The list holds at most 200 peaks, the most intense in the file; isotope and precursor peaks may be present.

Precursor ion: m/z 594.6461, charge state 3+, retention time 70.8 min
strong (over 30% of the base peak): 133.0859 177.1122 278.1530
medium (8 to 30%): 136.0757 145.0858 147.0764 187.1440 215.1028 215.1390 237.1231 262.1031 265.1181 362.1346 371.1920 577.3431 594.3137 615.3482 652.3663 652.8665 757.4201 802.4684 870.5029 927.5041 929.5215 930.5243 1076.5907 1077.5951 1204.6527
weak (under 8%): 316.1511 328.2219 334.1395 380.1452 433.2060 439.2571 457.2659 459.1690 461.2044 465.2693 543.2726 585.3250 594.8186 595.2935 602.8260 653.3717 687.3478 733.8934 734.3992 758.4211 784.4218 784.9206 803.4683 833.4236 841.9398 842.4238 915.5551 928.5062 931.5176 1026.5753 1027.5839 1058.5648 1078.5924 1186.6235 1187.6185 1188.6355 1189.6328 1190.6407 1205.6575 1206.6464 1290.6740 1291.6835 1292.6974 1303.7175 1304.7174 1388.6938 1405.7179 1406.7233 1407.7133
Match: VDTYVQFPLRGLDMK, 0.99
Formula: C81H128N20O23S; Theoretical neutral mass: 1780.9182 Da; Error: -1.0 ppm; Explained intensity: 33%; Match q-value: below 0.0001; Protein match: Ubiquitin carboxyl-terminal hydrolase 3 (Usp3, Q91W36); Position in protein: 424-438; Organism: Mus musculus
Peak identities:
* 136.0757 = immonium Y
* 215.1028 = b2
* 278.1530 = y2
* 316.1511 = b3
* 362.1346 = DTY-H2O internal
* 380.1452 = DTY internal
* 461.2044 = b4-H2O
* 465.2693 = y8²⁺
* 602.8260 = y10²⁺
* 652.3663 = y11²⁺
* 652.8665 = y11²⁺ isotope
* 653.3717 = y11²⁺ 2nd isotope
* 733.8934 = y12²⁺
* 734.3992 = y12²⁺ isotope
* 784.4218 = y13²⁺
* 784.9206 = y13²⁺ isotope
* 833.4236 = y14-NH3²⁺
* 841.9398 = y14²⁺
* 929.5215 = y8
* 930.5243 = y8 isotope
* 1058.5648 = y9-H2O
* 1076.5907 = y9
* 1077.5951 = y9 isotope
* 1078.5924 = y9 2nd isotope
* 1186.6235 = y10-H2O
* 1187.6185 = y10-NH3
* 1204.6527 = y10
* 1205.6575 = y10 isotope
* 1303.7175 = y11
* 1304.7174 = y11 isotope

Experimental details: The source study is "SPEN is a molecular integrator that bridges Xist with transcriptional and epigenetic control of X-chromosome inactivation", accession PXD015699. Origin (species): Mus musculus. Conditions of this sample: material: nuclear extract; extract: GFP-trap immunoprecipitate. Digested with trypsin. The spectra come from Q Exactive HF-X, and fragmentation was by HCD.